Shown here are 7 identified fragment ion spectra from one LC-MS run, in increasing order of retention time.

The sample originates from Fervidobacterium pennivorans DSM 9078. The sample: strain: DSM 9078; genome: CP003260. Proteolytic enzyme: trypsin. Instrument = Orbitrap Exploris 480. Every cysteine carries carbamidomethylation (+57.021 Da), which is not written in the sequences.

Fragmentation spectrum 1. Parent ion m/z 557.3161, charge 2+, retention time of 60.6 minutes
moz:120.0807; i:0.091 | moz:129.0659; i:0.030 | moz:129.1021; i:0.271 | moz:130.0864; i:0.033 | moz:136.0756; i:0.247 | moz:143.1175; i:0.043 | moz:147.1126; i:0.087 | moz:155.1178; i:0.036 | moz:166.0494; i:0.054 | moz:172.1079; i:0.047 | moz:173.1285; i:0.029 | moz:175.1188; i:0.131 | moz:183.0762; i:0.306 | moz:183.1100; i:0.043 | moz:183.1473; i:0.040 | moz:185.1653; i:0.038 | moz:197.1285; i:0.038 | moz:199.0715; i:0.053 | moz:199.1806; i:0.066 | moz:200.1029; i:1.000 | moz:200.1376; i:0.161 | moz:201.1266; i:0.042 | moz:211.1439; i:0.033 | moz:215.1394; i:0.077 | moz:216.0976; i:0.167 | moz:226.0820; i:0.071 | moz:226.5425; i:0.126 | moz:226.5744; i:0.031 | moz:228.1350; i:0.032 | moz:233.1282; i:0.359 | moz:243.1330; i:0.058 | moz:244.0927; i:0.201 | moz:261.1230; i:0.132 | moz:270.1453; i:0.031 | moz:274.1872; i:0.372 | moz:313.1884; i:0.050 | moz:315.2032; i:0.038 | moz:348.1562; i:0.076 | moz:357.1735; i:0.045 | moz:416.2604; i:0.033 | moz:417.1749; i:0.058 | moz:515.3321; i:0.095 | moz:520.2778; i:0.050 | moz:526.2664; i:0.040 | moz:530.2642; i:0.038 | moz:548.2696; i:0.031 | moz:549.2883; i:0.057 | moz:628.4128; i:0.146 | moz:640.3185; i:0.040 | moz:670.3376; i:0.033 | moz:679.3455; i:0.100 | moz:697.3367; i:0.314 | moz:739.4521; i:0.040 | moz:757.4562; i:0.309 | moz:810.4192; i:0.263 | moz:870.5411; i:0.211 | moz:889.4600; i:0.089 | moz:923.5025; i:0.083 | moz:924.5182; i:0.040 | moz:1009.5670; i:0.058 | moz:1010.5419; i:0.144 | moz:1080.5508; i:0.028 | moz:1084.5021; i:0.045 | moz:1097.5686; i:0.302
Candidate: NEIEIVQLR
Match confidence: 99%
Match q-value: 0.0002
Protein's organism: Fervidobacterium pennivorans
Ions assigned:
y6: 757.4562
y7: 870.5411
b2: 244.0927
a2: 216.0976
y5: 628.4128
y1: 175.1188
y4: 515.3321
b2-H2O: 226.0820
b3: 357.1735
y6-H2O: 739.4521
y3: 416.2604
Apparently also in the isolation window: AQIPYSSLLGNHDVR/3 at m/z 557.29, with b2 200.1029, y2 274.1872, b3 313.1884, y5 640.3185, y6 697.3367, y7 810.4192, y8 923.5025, y9 1010.5419, y10 1097.5686

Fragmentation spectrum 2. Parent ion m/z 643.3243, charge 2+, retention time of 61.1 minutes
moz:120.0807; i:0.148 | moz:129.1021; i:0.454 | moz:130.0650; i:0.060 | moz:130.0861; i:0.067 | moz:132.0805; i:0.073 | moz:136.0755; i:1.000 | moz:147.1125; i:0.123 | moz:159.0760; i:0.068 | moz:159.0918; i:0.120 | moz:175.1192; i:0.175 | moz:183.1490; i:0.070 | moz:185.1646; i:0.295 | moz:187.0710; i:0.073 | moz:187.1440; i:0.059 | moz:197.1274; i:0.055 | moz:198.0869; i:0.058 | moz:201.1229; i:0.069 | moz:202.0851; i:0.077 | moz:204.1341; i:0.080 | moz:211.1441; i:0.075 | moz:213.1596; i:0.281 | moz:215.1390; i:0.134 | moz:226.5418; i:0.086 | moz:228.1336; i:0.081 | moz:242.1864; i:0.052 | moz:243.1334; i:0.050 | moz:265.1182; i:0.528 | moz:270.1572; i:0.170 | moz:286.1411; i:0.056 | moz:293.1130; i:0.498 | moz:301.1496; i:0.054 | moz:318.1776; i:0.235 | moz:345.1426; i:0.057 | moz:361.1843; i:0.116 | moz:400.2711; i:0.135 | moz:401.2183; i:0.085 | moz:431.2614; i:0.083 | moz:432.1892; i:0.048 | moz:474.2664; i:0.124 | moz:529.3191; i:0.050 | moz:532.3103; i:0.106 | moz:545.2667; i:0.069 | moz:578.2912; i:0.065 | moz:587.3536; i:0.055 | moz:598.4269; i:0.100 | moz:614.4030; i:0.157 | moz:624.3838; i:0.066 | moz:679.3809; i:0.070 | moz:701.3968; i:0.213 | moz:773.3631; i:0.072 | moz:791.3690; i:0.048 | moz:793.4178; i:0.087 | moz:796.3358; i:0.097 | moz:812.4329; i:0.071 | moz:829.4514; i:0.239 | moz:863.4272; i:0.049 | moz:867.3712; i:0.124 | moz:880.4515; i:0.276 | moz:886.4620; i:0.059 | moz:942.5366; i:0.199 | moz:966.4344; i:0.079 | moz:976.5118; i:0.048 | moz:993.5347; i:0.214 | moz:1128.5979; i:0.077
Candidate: YEISNFTINGK
Match confidence: 99%
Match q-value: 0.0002
Protein's organism: Fervidobacterium pennivorans
Ions assigned:
immonium Y: 136.0755
a2: 265.1182
b2: 293.1130
y1-H2O: 129.1021
y8: 880.4515
y3: 318.1776
y9: 993.5347
immonium F: 120.0807
int TI: 215.1390
y1: 147.1125
y5: 532.3103
y7: 793.4178
y4: 431.2614
int IN: 228.1336
y2: 204.1341
y6: 679.3809
int IS: 201.1229
y1-NH3: 130.0861
int TI-CO: 187.1440
int TI-H2O: 197.1274
y3-NH3: 301.1496
int EI: 243.1334
y8-NH3: 863.4272
y9-NH3: 976.5118
Apparently also in the isolation window: ASGELQNILGER/2 at m/z 643.84, with b2 159.0760, y1 175.1192, b4 345.1426, y3 361.1843, y4 474.2664, y5 587.3536, y6 701.3968, y7 829.4514, y8 942.5366, y10 1128.5979

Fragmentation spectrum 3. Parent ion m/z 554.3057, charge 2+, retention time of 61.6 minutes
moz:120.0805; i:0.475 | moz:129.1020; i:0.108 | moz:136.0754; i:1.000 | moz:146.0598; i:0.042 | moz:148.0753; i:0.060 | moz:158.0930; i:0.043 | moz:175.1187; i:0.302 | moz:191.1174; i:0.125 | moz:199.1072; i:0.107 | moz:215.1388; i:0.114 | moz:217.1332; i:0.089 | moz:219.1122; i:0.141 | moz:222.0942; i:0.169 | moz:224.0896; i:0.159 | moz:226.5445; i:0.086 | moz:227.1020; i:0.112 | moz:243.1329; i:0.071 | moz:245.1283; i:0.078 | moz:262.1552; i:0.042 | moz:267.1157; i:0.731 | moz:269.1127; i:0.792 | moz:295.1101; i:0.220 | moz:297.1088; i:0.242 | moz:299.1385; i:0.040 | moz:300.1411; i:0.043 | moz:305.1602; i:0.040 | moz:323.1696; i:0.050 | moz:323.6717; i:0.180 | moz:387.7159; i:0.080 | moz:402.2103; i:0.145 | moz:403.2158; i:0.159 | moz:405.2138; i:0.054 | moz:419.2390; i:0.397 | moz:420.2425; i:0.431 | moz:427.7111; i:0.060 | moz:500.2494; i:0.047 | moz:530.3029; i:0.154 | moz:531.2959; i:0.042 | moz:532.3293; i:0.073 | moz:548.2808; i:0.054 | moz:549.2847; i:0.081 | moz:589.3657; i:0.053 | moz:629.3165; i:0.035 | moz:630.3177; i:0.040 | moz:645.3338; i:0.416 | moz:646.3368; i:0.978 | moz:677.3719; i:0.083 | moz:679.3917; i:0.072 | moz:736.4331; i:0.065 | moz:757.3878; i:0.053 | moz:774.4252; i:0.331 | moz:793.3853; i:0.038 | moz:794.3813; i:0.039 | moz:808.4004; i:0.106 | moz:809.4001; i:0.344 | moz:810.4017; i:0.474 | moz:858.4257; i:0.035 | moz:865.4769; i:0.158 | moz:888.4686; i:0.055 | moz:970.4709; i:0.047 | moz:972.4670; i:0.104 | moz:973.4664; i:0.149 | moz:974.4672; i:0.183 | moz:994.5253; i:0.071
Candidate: IEEFTTLVR
Match confidence: 90%
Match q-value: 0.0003
Protein's organism: Fervidobacterium pennivorans
Ions assigned:
immonium F: 120.0805
y1: 175.1187
y7: 865.4769
a2: 215.1388
b2: 243.1329
y8: 994.5253
y6: 736.4331
y5: 589.3657
y1-NH3: 158.0930

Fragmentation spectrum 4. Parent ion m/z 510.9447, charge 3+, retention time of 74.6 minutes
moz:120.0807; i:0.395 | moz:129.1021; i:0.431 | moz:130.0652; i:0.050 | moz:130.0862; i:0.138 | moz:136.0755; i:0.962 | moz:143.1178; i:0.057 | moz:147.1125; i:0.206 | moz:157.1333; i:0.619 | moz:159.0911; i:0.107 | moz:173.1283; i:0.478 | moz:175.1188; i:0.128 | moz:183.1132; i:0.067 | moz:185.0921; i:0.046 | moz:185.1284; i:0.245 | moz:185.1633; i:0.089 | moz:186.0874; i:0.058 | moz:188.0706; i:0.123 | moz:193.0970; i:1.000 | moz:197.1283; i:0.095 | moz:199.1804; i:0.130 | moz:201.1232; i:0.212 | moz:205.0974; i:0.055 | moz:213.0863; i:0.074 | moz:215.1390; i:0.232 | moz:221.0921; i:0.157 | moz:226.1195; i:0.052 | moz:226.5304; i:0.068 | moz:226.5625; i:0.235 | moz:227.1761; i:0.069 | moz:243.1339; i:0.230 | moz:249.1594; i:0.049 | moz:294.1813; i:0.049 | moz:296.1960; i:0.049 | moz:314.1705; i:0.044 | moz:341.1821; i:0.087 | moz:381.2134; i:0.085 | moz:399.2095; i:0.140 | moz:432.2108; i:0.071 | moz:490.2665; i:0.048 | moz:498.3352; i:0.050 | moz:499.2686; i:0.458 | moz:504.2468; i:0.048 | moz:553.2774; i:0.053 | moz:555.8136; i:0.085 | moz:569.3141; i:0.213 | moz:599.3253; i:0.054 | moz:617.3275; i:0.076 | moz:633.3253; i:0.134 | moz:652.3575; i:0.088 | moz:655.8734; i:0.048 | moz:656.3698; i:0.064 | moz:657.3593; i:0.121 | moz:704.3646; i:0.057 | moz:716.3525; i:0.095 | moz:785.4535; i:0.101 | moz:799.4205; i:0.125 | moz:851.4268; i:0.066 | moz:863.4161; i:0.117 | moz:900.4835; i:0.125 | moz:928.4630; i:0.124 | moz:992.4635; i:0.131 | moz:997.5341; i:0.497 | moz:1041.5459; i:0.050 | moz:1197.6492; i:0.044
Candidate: GYISLPDKYLSFK
Match confidence: 99%
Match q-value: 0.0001
Protein's organism: Fervidobacterium pennivorans
Ions assigned:
a2: 193.0970
immonium Y: 136.0755
y8: 997.5341
int IS-CO: 173.1283
y8++: 499.2686
y1-H2O: 129.1021
immonium F: 120.0807
int IS: 201.1232
y1: 147.1125
b2: 221.0921
y1-NH3: 130.0862
y7: 900.4835
y5: 657.3593
y6: 785.4535
int PDK: 341.1821
y9++: 555.8136
y3: 381.2134
int PDKYL: 617.3275
int PD: 213.0863
int IS-H2O: 183.1132
y11++ M+1: 656.3698
int PDKYLS: 704.3646
y10++: 599.3253
y2: 294.1813
int PDKY: 504.2468
y8-H2O++: 490.2665
y11++: 655.8734
int PD-CO: 185.0921
y10: 1197.6492

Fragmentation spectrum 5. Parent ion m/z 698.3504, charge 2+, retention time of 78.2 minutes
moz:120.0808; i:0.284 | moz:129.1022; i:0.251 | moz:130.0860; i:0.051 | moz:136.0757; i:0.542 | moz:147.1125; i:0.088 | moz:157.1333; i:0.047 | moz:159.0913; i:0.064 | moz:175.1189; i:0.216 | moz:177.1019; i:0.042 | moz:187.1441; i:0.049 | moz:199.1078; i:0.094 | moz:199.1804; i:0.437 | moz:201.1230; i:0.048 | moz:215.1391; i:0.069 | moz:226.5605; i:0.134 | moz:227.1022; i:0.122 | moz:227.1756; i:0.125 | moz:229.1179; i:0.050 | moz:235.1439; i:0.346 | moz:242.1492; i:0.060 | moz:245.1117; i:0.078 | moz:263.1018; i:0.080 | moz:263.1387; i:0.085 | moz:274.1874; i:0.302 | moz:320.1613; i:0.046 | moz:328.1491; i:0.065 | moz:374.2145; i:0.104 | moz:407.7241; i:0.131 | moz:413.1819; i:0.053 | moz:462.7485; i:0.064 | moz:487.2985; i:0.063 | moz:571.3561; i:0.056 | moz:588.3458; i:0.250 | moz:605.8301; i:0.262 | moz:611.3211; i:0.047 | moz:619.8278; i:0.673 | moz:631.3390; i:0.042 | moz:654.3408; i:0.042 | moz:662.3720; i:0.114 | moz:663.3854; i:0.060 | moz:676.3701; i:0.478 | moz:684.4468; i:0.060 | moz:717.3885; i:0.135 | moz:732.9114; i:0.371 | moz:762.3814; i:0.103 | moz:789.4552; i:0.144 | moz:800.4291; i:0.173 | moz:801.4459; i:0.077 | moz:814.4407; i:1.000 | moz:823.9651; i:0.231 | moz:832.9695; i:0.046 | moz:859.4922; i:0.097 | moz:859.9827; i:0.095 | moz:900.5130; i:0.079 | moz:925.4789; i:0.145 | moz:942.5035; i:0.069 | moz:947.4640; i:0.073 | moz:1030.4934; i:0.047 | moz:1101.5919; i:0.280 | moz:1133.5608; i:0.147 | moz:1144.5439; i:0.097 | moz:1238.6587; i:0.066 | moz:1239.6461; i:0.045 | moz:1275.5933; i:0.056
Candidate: YVGFEPWELQK
Match confidence: 90%
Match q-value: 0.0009
Protein's organism: Fervidobacterium pennivorans
Ions assigned:
immonium Y: 136.0757
a2: 235.1439
immonium F: 120.0808
y1-H2O: 129.1022
y6: 800.4291
y9: 1133.5608
y1: 147.1125
b2: 263.1387
immonium W: 159.0913
y1-NH3: 130.0860
b3: 320.1613

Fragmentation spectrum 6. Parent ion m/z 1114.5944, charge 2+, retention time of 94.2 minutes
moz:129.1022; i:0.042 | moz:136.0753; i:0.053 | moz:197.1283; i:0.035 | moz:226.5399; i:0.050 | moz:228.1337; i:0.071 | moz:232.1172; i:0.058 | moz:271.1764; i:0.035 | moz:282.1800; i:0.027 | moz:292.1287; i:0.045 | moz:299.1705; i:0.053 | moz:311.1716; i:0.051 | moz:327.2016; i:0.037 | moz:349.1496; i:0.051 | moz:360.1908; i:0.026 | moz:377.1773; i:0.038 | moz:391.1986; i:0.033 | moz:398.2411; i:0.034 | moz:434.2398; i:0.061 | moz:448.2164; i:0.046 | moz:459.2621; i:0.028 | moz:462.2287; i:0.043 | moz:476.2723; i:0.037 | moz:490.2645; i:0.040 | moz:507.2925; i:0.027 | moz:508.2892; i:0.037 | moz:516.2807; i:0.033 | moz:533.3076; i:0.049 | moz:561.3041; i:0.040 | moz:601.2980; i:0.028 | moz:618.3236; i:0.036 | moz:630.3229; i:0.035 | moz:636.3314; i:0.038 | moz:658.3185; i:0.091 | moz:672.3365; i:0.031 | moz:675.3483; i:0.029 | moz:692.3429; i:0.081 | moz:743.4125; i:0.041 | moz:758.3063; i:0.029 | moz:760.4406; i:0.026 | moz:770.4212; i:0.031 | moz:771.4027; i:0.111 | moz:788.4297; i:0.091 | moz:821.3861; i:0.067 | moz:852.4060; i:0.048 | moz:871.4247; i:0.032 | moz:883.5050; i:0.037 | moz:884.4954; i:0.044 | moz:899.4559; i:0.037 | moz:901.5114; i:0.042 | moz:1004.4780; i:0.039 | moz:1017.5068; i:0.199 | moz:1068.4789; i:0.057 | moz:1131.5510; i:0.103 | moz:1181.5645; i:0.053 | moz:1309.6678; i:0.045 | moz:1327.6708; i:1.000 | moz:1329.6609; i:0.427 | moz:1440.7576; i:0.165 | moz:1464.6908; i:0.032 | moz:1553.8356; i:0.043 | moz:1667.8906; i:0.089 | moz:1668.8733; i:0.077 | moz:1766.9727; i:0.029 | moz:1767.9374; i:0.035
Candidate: GIGAYVNLIPVNPVETDSEIK
Match confidence: 99%
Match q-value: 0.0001
Protein's organism: Fervidobacterium pennivorans
Ions assigned:
y12: 1327.6708
y9: 1017.5068
y13: 1440.7576
b8-NH3: 771.4027
y10: 1131.5510
b8: 788.4297
b7-NH3: 658.3185
y15: 1667.8906
y6: 692.3429
b3: 228.1337
y7: 821.3861
a5: 434.2398
b4: 299.1705
immonium Y: 136.0753
int PVN: 311.1716
a6: 533.3076
int AYVN: 448.2164
y12-H2O: 1309.6678
int GAY: 292.1287
b9-NH3: 884.4954
y14: 1553.8356
b5: 462.2287
y1-H2O: 129.1022
b9: 901.5114
b6: 561.3041
int YVNL: 490.2645
int PVNPVE: 636.3314
int VNL: 327.2016
y4: 476.2723
b9-H2O: 883.5050
int PV: 197.1283
a4: 271.1764
int GAYV: 391.1986
b8-H2O: 770.4212
b7: 675.3483
int PVNPV: 507.2925

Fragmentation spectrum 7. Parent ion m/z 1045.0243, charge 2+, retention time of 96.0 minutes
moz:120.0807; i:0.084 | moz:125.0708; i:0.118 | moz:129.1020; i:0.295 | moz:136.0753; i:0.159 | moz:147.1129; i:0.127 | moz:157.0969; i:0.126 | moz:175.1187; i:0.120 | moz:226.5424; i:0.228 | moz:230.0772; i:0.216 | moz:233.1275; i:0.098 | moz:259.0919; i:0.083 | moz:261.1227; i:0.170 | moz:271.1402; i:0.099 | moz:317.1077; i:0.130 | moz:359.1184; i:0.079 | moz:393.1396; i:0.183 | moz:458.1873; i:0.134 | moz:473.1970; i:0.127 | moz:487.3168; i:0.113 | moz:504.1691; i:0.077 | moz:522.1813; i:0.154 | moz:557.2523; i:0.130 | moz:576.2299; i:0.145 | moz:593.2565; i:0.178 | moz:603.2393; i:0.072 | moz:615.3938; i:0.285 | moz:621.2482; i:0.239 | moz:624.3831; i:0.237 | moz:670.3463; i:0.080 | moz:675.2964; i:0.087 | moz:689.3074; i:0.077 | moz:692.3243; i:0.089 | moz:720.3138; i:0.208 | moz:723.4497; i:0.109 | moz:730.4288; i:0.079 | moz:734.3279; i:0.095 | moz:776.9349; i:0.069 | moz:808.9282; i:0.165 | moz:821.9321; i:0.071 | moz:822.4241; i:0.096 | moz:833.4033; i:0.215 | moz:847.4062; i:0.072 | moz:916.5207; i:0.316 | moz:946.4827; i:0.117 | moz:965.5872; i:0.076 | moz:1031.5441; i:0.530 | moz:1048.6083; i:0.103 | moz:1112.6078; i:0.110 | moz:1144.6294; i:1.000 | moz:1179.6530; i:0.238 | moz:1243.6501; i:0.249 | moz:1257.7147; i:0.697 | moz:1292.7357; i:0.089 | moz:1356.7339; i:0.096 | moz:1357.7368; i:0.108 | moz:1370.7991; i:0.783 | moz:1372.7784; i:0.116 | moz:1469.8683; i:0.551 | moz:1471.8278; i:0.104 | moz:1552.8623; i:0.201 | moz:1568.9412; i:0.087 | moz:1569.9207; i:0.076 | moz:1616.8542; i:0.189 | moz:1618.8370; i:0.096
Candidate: GVNDSPYIMM[+15.9949]ELVHQLVK
Match confidence: 95%
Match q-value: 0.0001
Protein's organism: Fervidobacterium pennivorans
Ions assigned:
a2: 129.1020
y10: 1243.6501
y10-CH4SO: 1179.6530
y5: 624.3831
y13-CH4SO: 1552.8623
y13: 1616.8542
y13++: 808.9282
immonium Y: 136.0753
int NDS: 317.1077
b5: 473.1970
y1: 147.1129
b2: 157.0969
y4: 487.3168
y9: 1112.6078
y6: 723.4497
y11 M+1: 1357.7368
y9-CH4SO: 1048.6083
b3: 271.1402
y11: 1356.7339
y11-CH4SO: 1292.7357
y8: 965.5872
y13-CH4SO++: 776.9349